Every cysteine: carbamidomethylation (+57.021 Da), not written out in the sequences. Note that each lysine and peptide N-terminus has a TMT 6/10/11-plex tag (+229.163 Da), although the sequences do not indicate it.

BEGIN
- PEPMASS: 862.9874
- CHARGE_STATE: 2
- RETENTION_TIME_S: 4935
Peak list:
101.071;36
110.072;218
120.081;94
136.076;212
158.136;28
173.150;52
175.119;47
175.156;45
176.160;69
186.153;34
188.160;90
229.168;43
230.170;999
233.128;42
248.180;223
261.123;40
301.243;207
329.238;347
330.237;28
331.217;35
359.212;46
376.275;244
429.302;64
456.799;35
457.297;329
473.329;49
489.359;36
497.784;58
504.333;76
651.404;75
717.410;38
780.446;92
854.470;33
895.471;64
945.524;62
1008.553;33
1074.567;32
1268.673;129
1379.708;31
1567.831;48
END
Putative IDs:
  VQPYLDEFQK - almost certain
Elemental formula: C75[13C]8H127N15[15N]2O22
Bonds covered: 8 of 9
Observed mass: 1723.960 Da
Assigned peaks: 101.071 imm. Q | 120.081 imm. F | 136.076 imm. Y | 230.170 whole tag | 233.128 internal PY-CO | 261.123 internal PY | 301.243 a1 | 329.238 b1 | 376.275 y1 | 429.302 a2 | 457.297 b2 | 504.333 y2 | 651.404 y3 | 717.410 b4 | 780.446 y4 | 854.470 precursor-NH3^2+ | 895.471 y5 | 945.524 b6 | 1008.553 y6 | 1074.567 b7 | 1268.673 y8 | 1379.708 y9-NH3

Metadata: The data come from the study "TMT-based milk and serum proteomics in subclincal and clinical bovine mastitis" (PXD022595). Sample species: Bos taurus. Recorded for this sample: material: serum. Protease for the digest: trypsin. Measurements were performed with Q Exactive as the instrument.